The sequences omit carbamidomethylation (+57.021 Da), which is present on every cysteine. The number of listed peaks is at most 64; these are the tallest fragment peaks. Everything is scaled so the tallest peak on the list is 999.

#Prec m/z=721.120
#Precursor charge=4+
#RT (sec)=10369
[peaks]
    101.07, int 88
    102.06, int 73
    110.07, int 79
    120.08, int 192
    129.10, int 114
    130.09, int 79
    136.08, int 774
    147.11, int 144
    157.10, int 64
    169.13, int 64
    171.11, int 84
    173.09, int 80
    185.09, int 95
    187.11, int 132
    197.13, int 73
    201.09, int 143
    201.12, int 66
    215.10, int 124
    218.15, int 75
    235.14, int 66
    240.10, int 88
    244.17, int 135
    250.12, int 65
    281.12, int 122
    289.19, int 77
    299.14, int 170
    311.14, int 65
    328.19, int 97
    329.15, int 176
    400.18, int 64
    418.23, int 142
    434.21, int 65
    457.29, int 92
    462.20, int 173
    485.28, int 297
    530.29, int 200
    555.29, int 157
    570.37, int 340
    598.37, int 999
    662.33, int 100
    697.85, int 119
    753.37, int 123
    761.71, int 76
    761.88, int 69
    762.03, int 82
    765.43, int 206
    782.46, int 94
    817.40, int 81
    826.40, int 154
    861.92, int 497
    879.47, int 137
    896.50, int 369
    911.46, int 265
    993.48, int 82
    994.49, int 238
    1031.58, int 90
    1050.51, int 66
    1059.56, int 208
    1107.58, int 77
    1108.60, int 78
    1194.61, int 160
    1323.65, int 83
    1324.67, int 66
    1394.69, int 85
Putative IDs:
1. GRTGLIPSNYVAEQAESIDNPLHEAAK with an M+1 precursor, fairly high, 90%
Modifications: none | Molecular formula: C124H198N36O43 | Share of listed intensity explained: 84% | Protein match: Osteoclast-stimulating factor 1 (OSTF1, Q92882) | Protein positions: 56-82
Ion assignments: 101.07 imm(Q); 102.06 imm(E); 110.07 imm(H); 129.10 y1-H2O+; 130.09 y1-NH3+; 136.08 imm(Y); 147.11 y1+; 157.10 internal-PS-CO; 171.11 internal-GL; 173.09 internal-AE-CO; 185.09 internal-PS; 201.09 internal-AE; 201.12 y2-NH3+; 218.15 y2+; 281.12 internal-PSN-H2O; 289.19 y3+; 299.14 internal-PSN; 311.14 internal-AEQ-H2O; 329.15 internal-AEQ; 400.18 internal-AEQA; 418.23 y4+; 457.29 a5+; 462.20 internal-PSNY; 485.28 b5+; 530.29 b10++; 555.29 y5+; 570.37 a6+; 598.37 b6+; 662.33 y12++; 697.85 y13++; 753.37 y14-NH3++; 761.71 y21+++; 761.88 y14++; 765.43 y7+; 782.46 b8+; 817.40 y15-H2O++; 826.40 y15++; 861.92 y16++; 879.47 y8+; 896.50 b9+; 911.46 y17++; 994.49 y9+; 1059.56 b10+; 1107.58 y10+; 1194.61 y11+; 1323.65 y12+; 1394.69 y13+

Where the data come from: The sample was sourced from Homo sapiens. Experimental condition: material: cells; extract: HLA class I bound peptides (immunoprecipitation); fraction: SCX fraction 2. Method used for fragmentation: HCD.